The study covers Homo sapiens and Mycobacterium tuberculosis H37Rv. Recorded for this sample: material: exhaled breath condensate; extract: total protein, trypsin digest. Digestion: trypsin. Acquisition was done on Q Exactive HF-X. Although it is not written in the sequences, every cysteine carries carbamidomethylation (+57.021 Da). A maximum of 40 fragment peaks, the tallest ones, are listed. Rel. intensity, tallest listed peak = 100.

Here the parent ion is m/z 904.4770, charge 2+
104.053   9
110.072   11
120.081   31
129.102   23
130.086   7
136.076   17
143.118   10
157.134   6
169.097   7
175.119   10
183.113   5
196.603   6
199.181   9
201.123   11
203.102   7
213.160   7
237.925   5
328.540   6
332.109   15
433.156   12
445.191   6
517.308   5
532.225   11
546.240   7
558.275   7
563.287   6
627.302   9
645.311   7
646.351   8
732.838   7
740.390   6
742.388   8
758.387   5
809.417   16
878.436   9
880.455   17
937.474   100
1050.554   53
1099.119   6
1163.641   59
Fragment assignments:
175.119: y1 +R
517.308: y5
646.351: y6 +E
809.417: y7 +Y
880.455: y8 +A
937.474: y9 +G
1050.554: y10 +L
1163.641: y11 +L
201.123: b2 +VT
532.225: b5 +TDD
645.311: b6 +I
758.387: b7 +L
183.113: b2-H2O
627.302: b6-H2O
740.390: b7-H2O
203.102: internal TT
332.109: internal TDD
433.156: internal TTDD
445.191: internal TDDI
136.076: imm(Y)
Best match: VTTDDILLGAYESALAR (0.99)
Monoisotopic mass: 1806.9363 Da
Precursor mass error: +1.7 ppm
Backbone bonds with an ion: 10 of 16
Source protein: Probable acyl-CoA dehydrogenase FadE22 (fadE22, I6X654)
Protein's organism: Mycobacterium tuberculosis
Precursor neutral mass: 1806.939 Da
Residues the ladder does not order: V1-T2, T3-D5, S13-A16